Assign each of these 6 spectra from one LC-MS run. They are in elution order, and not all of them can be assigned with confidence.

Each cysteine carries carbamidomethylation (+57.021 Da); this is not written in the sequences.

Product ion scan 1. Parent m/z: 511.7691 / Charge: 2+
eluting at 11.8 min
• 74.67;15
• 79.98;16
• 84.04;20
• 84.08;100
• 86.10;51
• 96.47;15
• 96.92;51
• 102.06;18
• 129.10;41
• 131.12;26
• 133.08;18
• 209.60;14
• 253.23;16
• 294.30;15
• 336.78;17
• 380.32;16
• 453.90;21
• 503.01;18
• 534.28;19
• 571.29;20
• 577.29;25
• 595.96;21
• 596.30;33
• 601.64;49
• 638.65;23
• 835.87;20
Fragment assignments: 84.08 immonium K-17; 86.10 immonium L/I; 129.10 y1-18; 534.28 y4
What it could be:
#1 TSATKNCLK (0.60)
#2 other (0.40)
Observed mass: 1021.524 Da

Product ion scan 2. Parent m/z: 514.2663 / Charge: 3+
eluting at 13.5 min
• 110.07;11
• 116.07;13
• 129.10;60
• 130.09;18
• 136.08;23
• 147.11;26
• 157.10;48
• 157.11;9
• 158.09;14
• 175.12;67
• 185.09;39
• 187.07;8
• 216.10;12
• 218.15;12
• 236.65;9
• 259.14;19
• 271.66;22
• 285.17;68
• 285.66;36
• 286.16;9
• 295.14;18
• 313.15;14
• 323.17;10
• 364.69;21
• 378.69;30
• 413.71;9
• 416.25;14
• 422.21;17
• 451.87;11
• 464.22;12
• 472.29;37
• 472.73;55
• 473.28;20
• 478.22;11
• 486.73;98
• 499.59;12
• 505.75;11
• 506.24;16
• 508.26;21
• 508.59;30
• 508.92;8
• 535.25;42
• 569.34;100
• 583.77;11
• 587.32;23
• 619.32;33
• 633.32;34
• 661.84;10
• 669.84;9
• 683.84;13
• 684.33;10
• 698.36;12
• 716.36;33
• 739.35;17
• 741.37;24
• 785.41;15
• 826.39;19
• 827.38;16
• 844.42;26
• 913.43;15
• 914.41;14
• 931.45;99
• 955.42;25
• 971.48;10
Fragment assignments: 157.11 b2^2; 158.09 y1-17; 175.12 y1; 187.07 internal EG; 236.65 y4^2; 259.14 y2-17; 285.17 y5^2; 285.66 b4^2; 378.69 b6^2; 422.21 b7^2; 472.29 y4; 478.22 b8-17^2; 486.73 b8^2; 508.26 prec-18^3; 508.59 prec-17^3; 535.25 b9^2; 569.34 y5; 583.77 b10^2; 633.32 b11^2; 683.84 b12^2; 684.33 y12-17^2; 739.35 b6-17; 785.41 y7; 955.42 b8-17; 971.48 y9
What it could be:
#1 RRQEGESEPPVTR (0.99)
Modified residues: none
Monoisotopic mass: 1539.7754 Da
Matched intensity: 47%
Observed mass: 1539.777 Da

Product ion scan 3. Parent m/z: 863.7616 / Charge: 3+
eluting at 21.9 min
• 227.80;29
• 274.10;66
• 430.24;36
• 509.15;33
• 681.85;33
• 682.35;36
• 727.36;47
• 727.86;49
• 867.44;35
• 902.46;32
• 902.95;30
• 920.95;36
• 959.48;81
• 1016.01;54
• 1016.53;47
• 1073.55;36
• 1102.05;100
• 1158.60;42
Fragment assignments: 274.10 b3; 430.24 y4; 681.85 y12^2; 682.35 y12^2 iso1; 902.46 y16^2; 959.48 y17^2; 1016.01 b19^2; 1073.55 y19^2; 1102.05 y20^2; 1158.60 y21^2
What it could be:
#1 TGDLGDINAEQLPGREHLNEPGTR (0.90)
Modified residues: none
Monoisotopic mass: 2588.2579 Da
Matched intensity: 63%
Observed mass: 2588.263 Da

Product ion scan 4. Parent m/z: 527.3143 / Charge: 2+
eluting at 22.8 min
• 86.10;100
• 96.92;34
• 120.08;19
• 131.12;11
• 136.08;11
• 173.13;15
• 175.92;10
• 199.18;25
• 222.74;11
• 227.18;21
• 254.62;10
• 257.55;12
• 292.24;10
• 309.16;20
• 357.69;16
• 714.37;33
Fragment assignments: 86.10 immonium L/I; 120.08 immonium F; 199.18 a2; 227.18 b2; 309.16 y5^2; 357.69 y6^2; 714.37 y6
What it could be:
#1 LLLPHAFSR (0.90)
Modified residues: none
Monoisotopic mass: 1052.6131 Da
Matched intensity: 66%
Observed mass: 1052.614 Da

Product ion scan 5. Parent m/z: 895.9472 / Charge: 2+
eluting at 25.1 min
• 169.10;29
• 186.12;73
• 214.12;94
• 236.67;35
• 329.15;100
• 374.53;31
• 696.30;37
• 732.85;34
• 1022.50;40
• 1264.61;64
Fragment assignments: 186.12 a2; 214.12 b2; 329.15 b3; 1022.50 y9; 1264.61 y11
What it could be:
#1 NVDVVLEDTCTVGEIK (0.90)
Modified residues: only the fixed ones
Monoisotopic mass: 1789.8768 Da
Matched intensity: 69%
Observed mass: 1789.880 Da

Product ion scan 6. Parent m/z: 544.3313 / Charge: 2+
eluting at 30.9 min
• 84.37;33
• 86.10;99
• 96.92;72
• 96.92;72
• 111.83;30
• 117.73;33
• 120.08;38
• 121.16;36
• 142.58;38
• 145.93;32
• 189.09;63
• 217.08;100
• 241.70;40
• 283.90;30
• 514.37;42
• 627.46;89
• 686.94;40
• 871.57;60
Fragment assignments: 86.10 immonium L/I; 189.09 a2; 217.08 b2; 514.37 y4; 627.46 y5; 871.57 y7
What it could be:
#1 SEMLLLLLR (0.90)
Modified residues: none
Monoisotopic mass: 1086.6471 Da
Matched intensity: 48%
Observed mass: 1086.648 Da

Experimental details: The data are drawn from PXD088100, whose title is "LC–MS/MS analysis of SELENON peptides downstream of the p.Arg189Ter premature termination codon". Source organism: Homo sapiens. Conditions of this sample: strain: HEK293; material: cultured cells; genotype: expressing wild-type SELENON (FLAG-tagged); treatment: sodium selenite; dose: 1 µM; extract: FLAG immunoprecipitation, gel-separated. Proteins were proteolysed with trypsin. For these measurements the instrument was Q Exactive and fragmentation was done by HCD.